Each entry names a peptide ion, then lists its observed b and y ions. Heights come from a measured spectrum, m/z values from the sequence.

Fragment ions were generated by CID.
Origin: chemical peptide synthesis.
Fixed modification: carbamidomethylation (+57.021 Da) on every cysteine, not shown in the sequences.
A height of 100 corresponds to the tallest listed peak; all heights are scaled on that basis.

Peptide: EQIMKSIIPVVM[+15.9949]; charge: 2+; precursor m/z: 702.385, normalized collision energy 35
258.108 / 1 (b2) | 265.122 / 11 (y2) | 364.190 / 1 (y3) | 371.193 / 3 (b3) | 461.243 / 100 (y4) | 472.268 / 2 (b8^2) | 502.233 / 2 (b4) | 517.293 / 1 (y9^2) | 570.328 / 3 (b10^2) | 573.835 / 6 (y10^2)
574.327 / 10 (y5) | 619.862 / 14 (b11^2) | 630.328 / 4 (b5) | 637.864 / 8 (y11^2) | 687.411 / 6 (y6) | 717.360 / 1 (b6) | 774.443 / 3 (y7) | 830.444 / 7 (b7) | 902.538 / 4 (y8) | 943.528 / 77 (b8)
1033.578 / 6 (y9) | 1040.581 / 1 (b9) | 1139.649 / 9 (b10) | 1146.662 / 3 (y10) | 1238.718 / 11 (b11)

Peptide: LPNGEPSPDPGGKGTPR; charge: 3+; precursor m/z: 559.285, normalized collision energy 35
336.693 / 2 (y7^2) | 385.219 / 100 (y8^2) | 430.241 / 3 (y4) | 491.259 / 1 (y10^2) | 511.251 / 5 (b5) | 583.302 / 10 (y12^2) | 647.823 / 2 (y13^2) | 672.379 / 2 (y7) | 676.334 / 2 (y14^2) | 733.355 / 4 (y15^2)
769.432 / 2 (y8) | 907.416 / 36 (b9)

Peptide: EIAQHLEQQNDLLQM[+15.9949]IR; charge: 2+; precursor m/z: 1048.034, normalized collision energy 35
435.238 / 17 (y3) | 563.297 / 33 (y4) | 579.289 / 29 (b5) | 676.381 / 29 (y5) | 692.373 / 46 (b6) | 789.465 / 71 (y6) | 821.415 / 38 (b7) | 827.422 / 71 (y13^2) | 891.452 / 12 (y14^2) | 904.492 / 25 (y7)
926.970 / 42 (y15^2) | 949.474 / 29 (b8) | 983.512 / 38 (y16^2) | 1018.535 / 46 (y8) | 1077.532 / 21 (b9) | 1146.594 / 42 (y9) | 1191.575 / 12 (b10) | 1274.652 / 50 (y10) | 1306.602 / 46 (b11) | 1403.695 / 100 (y11)
1419.686 / 21 (b12) | 1516.779 / 54 (y12) | 1532.770 / 33 (b13) | 1653.838 / 12 (y13) | 1660.829 / 12 (b14) | 1920.948 / 12 (b16)

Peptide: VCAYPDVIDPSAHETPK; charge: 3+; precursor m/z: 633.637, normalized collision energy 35
244.166 / 1 (y2) | 260.106 / 10 (b2) | 331.143 / 10 (b3) | 345.213 / 1 (y3) | 433.722 / 14 (y8^2) | 491.235 / 5 (y9^2) | 494.207 / 8 (b4) | 547.777 / 2 (y10^2) | 597.312 / 6 (y11^2) | 611.315 / 2 (y5)
654.825 / 1 (y12^2) | 703.352 / 69 (y13^2) | 706.286 / 4 (b6) | 769.384 / 1 (y7) | 777.848 / 1 (b14^2) | 784.883 / 28 (y14^2) | 805.355 / 7 (b7) | 820.402 / 100 (y15^2) | 828.372 / 1 (b15^2) | 866.437 / 15 (y8)
900.417 / 11 (y16^2) | 918.439 / 2 (b8) | 981.464 / 8 (y9) | 1033.466 / 4 (b9) | 1094.548 / 3 (y10)

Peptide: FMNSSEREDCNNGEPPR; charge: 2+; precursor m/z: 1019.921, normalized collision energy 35
369.224 / 59 (y3) | 480.191 / 2 (b4) | 498.267 / 2 (y4) | 555.289 / 5 (y5) | 669.331 / 6 (y6) | 672.292 / 21 (y11^2) | 736.813 / 3 (y12^2) | 742.780 / 1 (b12^2) | 771.291 / 1 (b13^2) | 780.329 / 1 (y13^2)
783.374 / 7 (y7) | 823.845 / 3 (y14^2) | 852.367 / 10 (b7) | 880.866 / 4 (y15^2) | 943.405 / 100 (y8) | 946.387 / 2 (y16^2) | 981.409 / 12 (b8) | 1058.432 / 13 (y9) | 1096.436 / 97 (b9) | 1187.475 / 11 (y10)
1256.467 / 2 (b10) | 1343.576 / 2 (y11) | 1370.510 / 7 (b11) | 1484.553 / 4 (b12) | 1541.574 / 5 (b13) | 1670.617 / 79 (b14) | 1864.723 / 2 (b16)

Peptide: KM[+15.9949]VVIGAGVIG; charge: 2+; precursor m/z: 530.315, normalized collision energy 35
189.123 / 16 (y2) | 345.213 / 2 (y4) | 375.206 / 2 (b3) | 386.723 / 3 (b8^2) | 436.257 / 42 (b9^2) | 473.272 / 9 (y6) | 474.274 / 9 (b4) | 492.799 / 100 (b10^2) | 586.356 / 5 (y7) | 587.359 / 12 (b5)
685.424 / 2 (y8) | 715.417 / 5 (b7) | 772.439 / 5 (b8) | 871.507 / 63 (b9)

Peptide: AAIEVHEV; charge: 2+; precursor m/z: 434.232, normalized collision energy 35
143.081 / 8 (b2) | 256.166 / 12 (b3) | 363.195 / 100 (y6^2) | 375.693 / 12 (b7^2) | 384.188 / 13 (y3) | 385.208 / 16 (b4) | 398.714 / 3 (y7^2) | 483.256 / 24 (y4) | 484.277 / 9 (b5) | 612.299 / 47 (y5)
621.336 / 2 (b6) | 725.383 / 45 (y6) | 750.378 / 3 (b7) | 796.420 / 2 (y7)

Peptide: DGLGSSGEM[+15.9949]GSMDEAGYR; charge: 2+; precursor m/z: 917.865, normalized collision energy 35
286.140 / 2 (b3) | 338.182 / 7 (y2) | 343.161 / 4 (b4) | 395.204 / 41 (y3) | 430.193 / 7 (b5) | 466.241 / 43 (y4) | 517.225 / 5 (b6) | 566.724 / 4 (y10^2) | 574.247 / 3 (b7) | 595.283 / 33 (y5)
631.245 / 2 (y11^2) | 659.756 / 6 (y12^2) | 703.289 / 26 (b8) | 710.310 / 45 (y6) | 746.788 / 22 (y14^2) | 775.298 / 100 (y15^2) | 831.840 / 46 (y16^2) | 841.351 / 29 (y7) | 850.325 / 12 (b9) | 860.351 / 15 (y17^2)
907.346 / 2 (b10) | 928.383 / 17 (y8) | 985.404 / 55 (y9) | 994.378 / 6 (b11) | 1125.419 / 11 (b12) | 1132.440 / 84 (y10) | 1240.446 / 16 (b13) | 1261.482 / 22 (y11) | 1318.504 / 60 (y12) | 1369.488 / 18 (b14)
1405.536 / 50 (y13) | 1440.525 / 22 (b15) | 1492.568 / 12 (y14) | 1497.547 / 4 (b16) | 1549.589 / 13 (y15) | 1660.610 / 12 (b17) | 1662.673 / 2 (y16)

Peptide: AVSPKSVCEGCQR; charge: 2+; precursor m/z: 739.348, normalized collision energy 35
463.208 / 2 (y3) | 483.293 / 2 (b5) | 520.230 / 15 (y4) | 562.253 / 16 (y9^2) | 570.325 / 3 (b6) | 610.779 / 100 (y10^2) | 649.272 / 5 (y5) | 654.295 / 63 (y11^2) | 669.393 / 5 (b7) | 703.829 / 2 (y12^2)
809.303 / 20 (y6) | 829.424 / 1 (b8) | 908.371 / 14 (y7) | 958.466 / 4 (b9) | 995.403 / 39 (y8) | 1123.498 / 3 (y9) | 1220.551 / 8 (y10) | 1307.583 / 3 (y11)

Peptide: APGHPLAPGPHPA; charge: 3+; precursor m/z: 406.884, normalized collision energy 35
169.097 / 2 (b2) | 187.108 / 9 (y2) | 211.113 / 2 (y4^2) | 287.161 / 27 (b6^2) | 288.150 / 100 (y6^2) | 322.679 / 45 (b7^2) | 324.167 / 11 (y3) | 363.178 / 6 (b4) | 371.206 / 5 (b8^2) | 380.211 / 2 (y8^2)
399.716 / 3 (b9^2) | 421.219 / 4 (y4) | 428.737 / 15 (y9^2) | 460.230 / 1 (b5) | 478.241 / 7 (y5) | 497.267 / 2 (y10^2) | 516.772 / 10 (b11^2) | 525.778 / 21 (y11^2) | 573.314 / 10 (b6) | 574.304 / 36 (y12^2)
575.294 / 58 (y6) | 644.352 / 33 (b7) | 646.331 / 12 (y7) | 856.468 / 3 (y9)

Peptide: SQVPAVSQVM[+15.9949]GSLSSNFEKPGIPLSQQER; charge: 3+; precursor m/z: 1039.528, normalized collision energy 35
315.166 / 1 (b3) | 483.256 / 1 (b5) | 582.325 / 3 (b6) | 626.854 / 1 (y11^2) | 857.448 / 4 (y7) | 896.484 / 1 (b9) | 908.963 / 2 (y16^2) | 965.505 / 1 (y17^2) | 1009.021 / 3 (y18^2) | 1027.553 / 3 (y9)
1111.050 / 4 (y20^2) | 1124.606 / 3 (y10) | 1160.584 / 6 (y21^2) | 1224.613 / 3 (y22^2) | 1268.129 / 20 (y23^2) | 1353.182 / 3 (y25^2) | 1401.708 / 100 (y26^2) | 1451.242 / 9 (y27^2)

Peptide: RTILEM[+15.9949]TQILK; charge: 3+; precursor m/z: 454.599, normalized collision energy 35
129.582 / 3 (b2^2) | 130.602 / 10 (y2^2) | 147.113 / 40 (y1) | 187.144 / 7 (y3^2) | 242.666 / 20 (b4^2) | 258.156 / 7 (b2) | 260.197 / 37 (y2) | 301.697 / 10 (y5^2) | 307.187 / 37 (b5^2) | 371.240 / 77 (b3)
373.281 / 27 (y3) | 375.215 / 83 (y6^2) | 380.705 / 47 (b6^2) | 431.229 / 73 (b7^2) | 439.736 / 93 (y7^2) | 484.324 / 90 (b4) | 495.258 / 20 (b8^2) | 496.278 / 13 (y8^2) | 501.340 / 17 (y4) | 551.800 / 100 (b9^2)
552.820 / 20 (y9^2) | 602.387 / 57 (y5) | 603.344 / 20 (y10^2) | 608.342 / 100 (b10^2) | 613.367 / 60 (b5) | 749.423 / 37 (y6) | 760.402 / 10 (b6) | 861.450 / 10 (b7) | 878.465 / 7 (y7) | 1102.593 / 3 (b9)

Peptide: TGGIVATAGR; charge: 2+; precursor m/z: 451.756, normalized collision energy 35
159.076 / 4 (b2) | 175.119 / 9 (y1) | 216.098 / 11 (b3) | 232.140 / 4 (y2) | 303.178 / 9 (y3) | 329.182 / 45 (b4) | 344.211 / 2 (y7^2) | 372.722 / 3 (y8^2) | 401.233 / 3 (y9^2) | 404.225 / 21 (y4)
428.250 / 35 (b5) | 475.262 / 56 (y5) | 499.287 / 11 (b6) | 574.331 / 100 (y6) | 600.335 / 5 (b7) | 671.372 / 2 (b8) | 687.415 / 3 (y7) | 728.394 / 3 (b9) | 744.436 / 6 (y8)

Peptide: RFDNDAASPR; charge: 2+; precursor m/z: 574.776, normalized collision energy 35
175.119 / 6 (y1) | 272.172 / 6 (y2) | 304.177 / 9 (b2) | 324.640 / 1 (b5^2) | 359.204 / 2 (y3) | 360.159 / 2 (b6^2) | 419.204 / 47 (b3) | 430.241 / 2 (y4) | 487.720 / 4 (b9^2) | 496.725 / 7 (y9^2)
501.278 / 100 (y5) | 533.247 / 9 (b4) | 616.305 / 2 (y6) | 648.274 / 92 (b5) | 719.311 / 5 (b6) | 730.348 / 47 (y7) | 790.348 / 11 (b7) | 845.375 / 9 (y8) | 877.380 / 16 (b8) | 974.433 / 4 (b9)
992.443 / 9 (y9)